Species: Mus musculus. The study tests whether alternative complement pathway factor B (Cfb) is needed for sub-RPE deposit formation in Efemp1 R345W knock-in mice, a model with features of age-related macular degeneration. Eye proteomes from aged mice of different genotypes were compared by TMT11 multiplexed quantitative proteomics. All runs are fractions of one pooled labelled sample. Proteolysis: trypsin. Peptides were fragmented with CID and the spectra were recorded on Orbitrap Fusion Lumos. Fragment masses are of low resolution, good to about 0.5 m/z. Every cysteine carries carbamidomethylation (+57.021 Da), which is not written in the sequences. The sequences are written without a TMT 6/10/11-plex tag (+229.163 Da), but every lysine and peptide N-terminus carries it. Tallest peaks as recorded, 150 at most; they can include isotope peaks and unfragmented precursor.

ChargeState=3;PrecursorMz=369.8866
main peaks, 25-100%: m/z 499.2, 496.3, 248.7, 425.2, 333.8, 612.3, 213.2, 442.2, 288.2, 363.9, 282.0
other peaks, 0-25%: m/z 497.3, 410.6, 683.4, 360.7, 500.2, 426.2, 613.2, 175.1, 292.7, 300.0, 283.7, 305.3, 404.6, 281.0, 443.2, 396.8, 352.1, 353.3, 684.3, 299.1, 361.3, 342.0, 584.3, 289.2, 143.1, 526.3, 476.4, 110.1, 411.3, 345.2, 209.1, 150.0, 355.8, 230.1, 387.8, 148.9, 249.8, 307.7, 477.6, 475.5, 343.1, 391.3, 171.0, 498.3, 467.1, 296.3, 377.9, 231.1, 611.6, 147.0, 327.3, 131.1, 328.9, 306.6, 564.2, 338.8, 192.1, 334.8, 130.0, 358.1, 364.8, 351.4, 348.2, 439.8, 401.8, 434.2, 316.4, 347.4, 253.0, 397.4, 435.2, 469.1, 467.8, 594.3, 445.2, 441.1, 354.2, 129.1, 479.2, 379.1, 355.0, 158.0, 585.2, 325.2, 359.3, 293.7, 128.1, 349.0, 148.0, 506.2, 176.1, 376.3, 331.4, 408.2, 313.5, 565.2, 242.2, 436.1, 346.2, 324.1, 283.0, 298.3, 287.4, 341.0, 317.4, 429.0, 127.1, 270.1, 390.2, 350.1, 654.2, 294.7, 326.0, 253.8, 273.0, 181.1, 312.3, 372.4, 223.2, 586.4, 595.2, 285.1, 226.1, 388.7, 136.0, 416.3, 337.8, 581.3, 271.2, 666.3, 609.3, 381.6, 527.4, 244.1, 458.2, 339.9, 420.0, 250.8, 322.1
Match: PDGIAHIR (99%)
PTMs: only the fixed ones; Bond coverage: 6 of 7; Source protein: Collagen alpha-3(VI) chain (Col6a3, E9PWQ3); Species: Mus musculus; Observed mass: 1106.638 Da
Annotation: 110.1 imm(H), 175.1 y(1), 213.2 y(3)++, 248.7 y(4)++, 288.2 y(2), 305.3 y(5)++, 333.8 y(6)++, 363.9 precursor-H2O+++, 410.6 b(6)++, 425.2 y(3), 426.2 y(3) isotope, 442.2 b(2), 443.2 b(2) isotope, 496.3 y(4), 497.3 y(4) isotope, 499.2 b(3), 500.2 b(3) isotope, 612.3 b(4), 613.2 b(4) isotope, 683.4 b(5), 684.3 b(5) isotope